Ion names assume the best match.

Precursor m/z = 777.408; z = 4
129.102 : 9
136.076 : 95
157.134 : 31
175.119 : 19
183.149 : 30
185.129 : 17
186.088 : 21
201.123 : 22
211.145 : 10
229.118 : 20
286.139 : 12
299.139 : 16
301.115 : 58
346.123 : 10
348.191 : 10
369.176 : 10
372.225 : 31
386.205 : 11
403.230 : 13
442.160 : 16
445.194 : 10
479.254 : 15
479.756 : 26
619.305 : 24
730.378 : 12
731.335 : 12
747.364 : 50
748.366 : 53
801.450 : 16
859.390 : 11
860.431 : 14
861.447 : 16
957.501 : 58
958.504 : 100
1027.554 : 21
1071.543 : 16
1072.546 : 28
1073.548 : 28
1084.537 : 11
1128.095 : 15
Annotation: 372.23: y3 +PQK, 801.45: y8, 1027.55: y19++, 1128.10: y21++ +SN, 185.13: b2 +AL, 348.19: b3 +Y, 129.10: y1-H2O, 157.13: a2, 442.16: int(YYD), 136.08: Imm-Y
Suggested sequence: ALYYDLISNPDIHGTYKDLLASVTAPQK
Chance of being right: 0.60
Neutral mass: 3105.603 Da

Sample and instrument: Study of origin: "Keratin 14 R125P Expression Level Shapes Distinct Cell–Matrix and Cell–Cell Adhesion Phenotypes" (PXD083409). Source species: Homo sapiens. Sample conditions: material: integrin adhesion complexes from keratinocytes; time: 72 h culture; extract: DTBP-crosslinked integrin adhesion complex isolation, in-gel trypsin digestion. Digestion protease: trypsin. Instrument: Q Exactive HF.